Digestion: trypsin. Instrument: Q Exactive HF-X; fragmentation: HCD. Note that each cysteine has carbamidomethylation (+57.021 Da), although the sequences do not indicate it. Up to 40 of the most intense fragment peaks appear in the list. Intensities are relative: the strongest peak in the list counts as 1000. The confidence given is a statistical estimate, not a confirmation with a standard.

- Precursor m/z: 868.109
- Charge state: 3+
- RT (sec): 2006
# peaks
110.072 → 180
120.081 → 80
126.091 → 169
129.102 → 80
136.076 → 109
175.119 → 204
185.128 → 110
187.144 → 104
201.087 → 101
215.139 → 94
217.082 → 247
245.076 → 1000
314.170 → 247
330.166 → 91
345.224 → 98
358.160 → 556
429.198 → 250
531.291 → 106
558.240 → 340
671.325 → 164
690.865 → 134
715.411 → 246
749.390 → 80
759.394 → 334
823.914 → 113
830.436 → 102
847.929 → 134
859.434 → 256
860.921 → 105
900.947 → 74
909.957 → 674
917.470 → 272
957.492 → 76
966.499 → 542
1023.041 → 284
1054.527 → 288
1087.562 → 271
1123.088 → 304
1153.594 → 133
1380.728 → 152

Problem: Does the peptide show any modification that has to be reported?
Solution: Yes. Present: acetylation on K13.

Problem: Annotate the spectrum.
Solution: b(2) = 245.076; y(17)++ = 909.957; b(3) = 358.160; y(18)++ = 966.499; b(5) = 558.240; y(14)++ = 759.394; y(21)++ = 1123.088; y(10) = 1054.527; y(19)++ = 1023.041; y(9) = 917.470; y(20)++ = 1087.562; y(16)++ = 859.434; b(4) = 429.198; internal EIA = 314.170; a(2) = 217.082; y(7) = 715.411; y(1) = 175.119; immonium H = 110.072; immonium K(ac)-NH3 = 126.091; b(6) = 671.325; y(13) = 1380.728; y(13)++ = 690.865; y(11) = 1153.594; y(15)++ = 823.914; internal IA = 185.128; y(5) = 531.291; internal IT-CO = 187.144; y(8) = 830.436; internal AE = 201.087; y(3) = 345.224; internal IT = 215.139; a(3) = 330.166; y(18)-H2O++ = 957.492; y(17)-H2O++ = 900.947

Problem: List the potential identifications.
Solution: DEIAELITAEHGK(+42.01)VHSDALGEVAR, confident

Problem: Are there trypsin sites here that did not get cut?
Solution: There are none.

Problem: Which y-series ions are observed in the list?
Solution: y1, y3, y5, y7, y8, y9, y10, y11, y13, y14, y15, y16, y17, y18, y19, y20 and y21.

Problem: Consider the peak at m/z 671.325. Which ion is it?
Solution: m/z 671.325 represents b(6), namely the first 6 residues (DEIAEL), charge 1+.

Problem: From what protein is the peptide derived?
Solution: methylmalonate-semialdehyde dehydrogenase (CoA acylating) (msdA, Q9L1J1), residues 82 to 105.